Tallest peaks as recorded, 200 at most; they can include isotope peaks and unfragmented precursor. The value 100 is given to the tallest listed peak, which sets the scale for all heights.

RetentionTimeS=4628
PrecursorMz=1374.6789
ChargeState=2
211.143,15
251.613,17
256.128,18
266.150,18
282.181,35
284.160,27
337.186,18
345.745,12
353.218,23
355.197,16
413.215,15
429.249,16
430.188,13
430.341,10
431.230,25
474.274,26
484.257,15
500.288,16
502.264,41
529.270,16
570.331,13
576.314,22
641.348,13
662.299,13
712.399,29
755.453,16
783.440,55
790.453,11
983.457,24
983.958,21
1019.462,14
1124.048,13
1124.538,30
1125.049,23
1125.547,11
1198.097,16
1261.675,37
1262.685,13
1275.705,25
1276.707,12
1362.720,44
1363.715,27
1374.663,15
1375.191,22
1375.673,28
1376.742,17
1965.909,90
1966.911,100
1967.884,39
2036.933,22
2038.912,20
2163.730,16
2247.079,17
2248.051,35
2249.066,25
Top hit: none found

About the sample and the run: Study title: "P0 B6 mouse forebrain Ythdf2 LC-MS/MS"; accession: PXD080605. The biological material was derived from Mus musculus. The study identifies proteins that interact with the m6A reader Ythdf2 in newborn (P0) mouse forebrain, and asks how m6A loss changes these interactions. Forebrain lysates from Mettl14 Nestin-Cre conditional knockout and wild-type mice were immunoprecipitated with an anti-Ythdf2 antibody or with control IgG, and the bound proteins were analysed by LC-MS/MS. Sample details: strain: C57BL/6; material: forebrain; time: postnatal day 0; genotype: wild type; treatment: Ythdf2 antibody pull-down; extract: co-immunoprecipitation, in-gel digest. Peptides were generated by digestion with trypsin. How were the spectra acquired? On Q Exactive Plus, using HCD.